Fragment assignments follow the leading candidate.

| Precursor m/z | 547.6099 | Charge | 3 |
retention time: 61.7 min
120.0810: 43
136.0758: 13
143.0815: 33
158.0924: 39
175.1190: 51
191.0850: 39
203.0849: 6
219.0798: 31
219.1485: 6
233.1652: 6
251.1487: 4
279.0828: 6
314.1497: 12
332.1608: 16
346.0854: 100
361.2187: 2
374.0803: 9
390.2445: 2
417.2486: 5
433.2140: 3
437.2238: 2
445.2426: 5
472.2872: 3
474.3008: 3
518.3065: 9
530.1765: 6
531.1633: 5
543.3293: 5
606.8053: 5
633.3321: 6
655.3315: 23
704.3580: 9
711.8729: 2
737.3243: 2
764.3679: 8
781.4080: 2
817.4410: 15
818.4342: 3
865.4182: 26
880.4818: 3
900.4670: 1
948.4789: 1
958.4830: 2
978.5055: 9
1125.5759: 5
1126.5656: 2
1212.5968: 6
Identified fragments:
390.2445  y3
518.3065  y4
633.3321  y5
764.3679  y6
865.4182  y7
433.2140  y7 2+
978.5055  y8
1125.5759  y9
1212.5968  y10
606.8053  y10 2+
655.3315  y11 2+
437.2238  y11 3+
711.8729  y12 2+
219.0798  b2
332.1608  b3
314.1497  b3-H2O
191.0850  a2
445.2426  internal IPSF
120.0810  immonium F
Shortlist:
1) SMIPSFITMDQSRK [99%]
PTMs: none; Theoretical neutral mass: 1639.8062 Da; Precursor error: +1.0 ppm; Cleavages seen: 10 of 13; Measured neutral mass: 1639.808 Da; Order not fixed by the main ion series: S1-M2, S12-K14
Apparently also in the isolation window: MM[+15.9949]LDDIVSR, charge 2, m/z 548.26; its peaks: y1 175.1190, b2 279.0828, y3 361.2187, y4 474.3008, y6 704.3580, y7 817.4410

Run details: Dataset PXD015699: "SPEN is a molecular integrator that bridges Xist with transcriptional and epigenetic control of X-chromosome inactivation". Organism(s): Mus musculus. The study asks how the Xist-binding protein SPEN mediates gene silencing during X-chromosome loss of activity in mouse embryos and embryonic stem cells. Proteomics after GFP-trap pull-down from nuclear extracts was used to identify protein partners of SPEN's SPOC domain. Protein cleavage by trypsin. MS/MS on Q Exactive HF-X, fragmentation by HCD.